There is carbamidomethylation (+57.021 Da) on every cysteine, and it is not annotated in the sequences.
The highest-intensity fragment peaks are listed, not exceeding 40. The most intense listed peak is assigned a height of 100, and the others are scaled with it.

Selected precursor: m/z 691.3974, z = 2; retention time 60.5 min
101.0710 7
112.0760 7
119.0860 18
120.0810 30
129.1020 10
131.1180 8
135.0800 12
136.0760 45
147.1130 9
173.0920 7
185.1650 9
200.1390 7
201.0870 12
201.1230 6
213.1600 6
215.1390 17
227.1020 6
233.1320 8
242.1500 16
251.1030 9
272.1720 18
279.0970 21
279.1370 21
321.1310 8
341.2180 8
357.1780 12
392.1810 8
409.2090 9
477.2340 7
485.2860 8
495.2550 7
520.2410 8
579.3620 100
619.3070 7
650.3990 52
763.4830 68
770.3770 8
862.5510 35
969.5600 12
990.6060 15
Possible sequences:
1) YDLQVLAPPIPR (99%)
Modifications: none
Formula: C65H104N16O17
Source protein: Possible SOJ/para-related protein (Rv3213c, O05853)
Species: Mycobacterium tuberculosis
Observed mass: 1380.780 Da
Residues the ladder does not order: Y1-D2, P8-I10, P11-R12
Matched peaks: immonium Q at 101.0710, immonium Y at 136.0760, VL-CO internal at 185.1650, VL internal at 213.1600, LQ internal at 242.1500, a(2) at 251.1030, y(2) at 272.1720, b(2) at 279.0970, LQV internal at 341.2180, DLQ internal at 357.1780, b(3) at 392.1810, b(4) at 520.2410, y(5) at 579.3620, b(5) at 619.3070, y(6) at 650.3990, y(7) at 763.4830, y(8) at 862.5510, y(9) at 990.6060

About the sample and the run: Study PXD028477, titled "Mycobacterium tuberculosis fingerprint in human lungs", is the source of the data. Organisms in this study: Homo sapiens and Mycobacterium tuberculosis H37Rv. Experimental condition: material: exhaled breath condensate; extract: total protein, trypsin digest. The digestion used trypsin. Spectrometer: Q Exactive HF-X.